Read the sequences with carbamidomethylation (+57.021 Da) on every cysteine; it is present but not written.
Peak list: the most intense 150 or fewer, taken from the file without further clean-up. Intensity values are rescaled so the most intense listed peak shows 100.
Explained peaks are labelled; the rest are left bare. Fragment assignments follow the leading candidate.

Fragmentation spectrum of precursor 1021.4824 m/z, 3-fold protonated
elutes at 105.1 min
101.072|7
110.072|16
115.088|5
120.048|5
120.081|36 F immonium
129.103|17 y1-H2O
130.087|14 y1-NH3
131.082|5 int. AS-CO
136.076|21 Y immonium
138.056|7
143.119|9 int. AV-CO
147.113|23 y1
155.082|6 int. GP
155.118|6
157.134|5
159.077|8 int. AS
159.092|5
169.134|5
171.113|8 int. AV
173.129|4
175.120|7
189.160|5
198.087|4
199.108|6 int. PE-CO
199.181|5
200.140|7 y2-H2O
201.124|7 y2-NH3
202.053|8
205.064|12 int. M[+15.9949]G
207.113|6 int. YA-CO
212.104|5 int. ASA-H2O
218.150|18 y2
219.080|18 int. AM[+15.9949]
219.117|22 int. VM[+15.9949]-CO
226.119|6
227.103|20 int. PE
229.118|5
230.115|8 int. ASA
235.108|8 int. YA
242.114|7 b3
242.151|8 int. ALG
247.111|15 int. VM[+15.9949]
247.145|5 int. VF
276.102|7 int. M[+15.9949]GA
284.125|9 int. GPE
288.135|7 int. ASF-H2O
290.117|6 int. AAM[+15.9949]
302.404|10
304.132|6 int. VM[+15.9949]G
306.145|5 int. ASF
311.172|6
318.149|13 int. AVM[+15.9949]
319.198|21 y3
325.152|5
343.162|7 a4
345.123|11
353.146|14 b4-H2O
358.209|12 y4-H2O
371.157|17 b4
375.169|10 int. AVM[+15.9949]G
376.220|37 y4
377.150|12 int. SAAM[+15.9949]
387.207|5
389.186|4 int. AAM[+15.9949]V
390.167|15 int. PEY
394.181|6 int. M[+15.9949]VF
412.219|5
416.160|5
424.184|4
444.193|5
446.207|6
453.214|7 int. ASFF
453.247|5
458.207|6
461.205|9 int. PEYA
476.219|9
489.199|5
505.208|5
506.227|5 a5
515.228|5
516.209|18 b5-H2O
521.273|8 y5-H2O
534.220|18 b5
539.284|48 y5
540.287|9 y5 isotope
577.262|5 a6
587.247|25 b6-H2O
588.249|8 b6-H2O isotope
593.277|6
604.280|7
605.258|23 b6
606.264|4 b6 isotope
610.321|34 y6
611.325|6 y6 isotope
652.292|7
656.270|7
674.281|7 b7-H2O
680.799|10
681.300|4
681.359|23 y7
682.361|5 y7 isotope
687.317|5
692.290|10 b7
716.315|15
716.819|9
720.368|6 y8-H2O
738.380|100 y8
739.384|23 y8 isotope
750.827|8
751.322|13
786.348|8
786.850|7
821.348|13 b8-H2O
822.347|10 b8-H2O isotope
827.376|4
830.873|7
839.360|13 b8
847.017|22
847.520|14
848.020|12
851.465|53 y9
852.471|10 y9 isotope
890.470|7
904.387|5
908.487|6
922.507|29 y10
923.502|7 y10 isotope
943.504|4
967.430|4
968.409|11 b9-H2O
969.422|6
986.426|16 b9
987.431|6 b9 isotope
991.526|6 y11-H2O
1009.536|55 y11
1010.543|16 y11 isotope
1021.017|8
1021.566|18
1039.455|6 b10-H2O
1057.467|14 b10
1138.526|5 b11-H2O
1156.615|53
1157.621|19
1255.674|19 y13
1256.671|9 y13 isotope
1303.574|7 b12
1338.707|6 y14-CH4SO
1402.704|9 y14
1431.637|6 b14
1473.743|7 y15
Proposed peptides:
1. SGPEYASFFAVM[+15.9949]GASAAM[+15.9949]VFSALGAAYGTAK - 0.99
Modifications: oxidation on M12 and oxidation on M18
Calculated mass: 3061.4201 Da
Intensity explained: 72%
Bonds covered: 24 of 30
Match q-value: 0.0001
Protein: V-type proton ATPase 16 kDa proteolipid subunit c (ATP6V0C, P27449)
Position in protein: 6-36
Observed mass: 3061.425 Da
Residues the ladder does not order: S1-P3, V11-M12, G13-A14, S15-A16, V19-F20

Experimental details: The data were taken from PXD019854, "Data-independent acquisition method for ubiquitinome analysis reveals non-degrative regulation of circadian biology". Species sampled: Homo sapiens. For digestion, trypsin was used. The spectra come from Q Exactive, and fragmentation was by HCD.